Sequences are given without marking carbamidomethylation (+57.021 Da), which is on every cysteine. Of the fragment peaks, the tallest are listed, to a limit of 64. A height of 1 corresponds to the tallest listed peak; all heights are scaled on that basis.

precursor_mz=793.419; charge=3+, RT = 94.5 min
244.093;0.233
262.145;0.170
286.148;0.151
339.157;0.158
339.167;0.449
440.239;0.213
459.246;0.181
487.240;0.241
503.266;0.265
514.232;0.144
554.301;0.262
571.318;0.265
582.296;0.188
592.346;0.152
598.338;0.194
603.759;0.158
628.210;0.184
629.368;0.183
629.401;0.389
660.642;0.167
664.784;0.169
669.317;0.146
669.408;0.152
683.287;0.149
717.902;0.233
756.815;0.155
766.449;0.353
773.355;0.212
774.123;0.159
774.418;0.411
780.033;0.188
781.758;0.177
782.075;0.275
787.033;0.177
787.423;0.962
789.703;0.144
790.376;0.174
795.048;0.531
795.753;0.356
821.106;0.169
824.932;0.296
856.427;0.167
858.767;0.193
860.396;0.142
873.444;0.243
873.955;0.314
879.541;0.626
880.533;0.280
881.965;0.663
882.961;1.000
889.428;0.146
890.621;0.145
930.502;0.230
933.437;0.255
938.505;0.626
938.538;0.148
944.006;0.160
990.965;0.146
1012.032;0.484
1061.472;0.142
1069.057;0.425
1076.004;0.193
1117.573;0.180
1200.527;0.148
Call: QLNFINTNYDYIIHDLLIR
Chance of being right: 0.99
Modified residues: none
Elemental formula: C110H168N28O31
Intensity explained: 38%
Bond coverage: 9 of 18
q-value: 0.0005
Observed mass: 2377.235 Da
Stretches of unproven order: Q1-L2, N8-I12, D15-R19
Annotation: b3-NH3 = 339.17; b4 = 503.27; b5-H2O = 598.34; y5 = 629.40; y6 = 766.45; y12^2 = 774.42; precursor-H2O^3 = 787.42; y13^2 = 824.93; y14-NH3^2 = 873.44; y7 = 879.54; y14^2 = 881.97; y15^2 = 938.51; y16^2 = 1012.03; y17^2 = 1069.06

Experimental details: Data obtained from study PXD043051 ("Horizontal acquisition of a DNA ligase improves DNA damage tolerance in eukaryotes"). The analysed material came from Adineta vaga. Sample details: material: whole animal soluble protein extract. Digestion of the proteins employed trypsin. Data were collected on timsTOF Pro.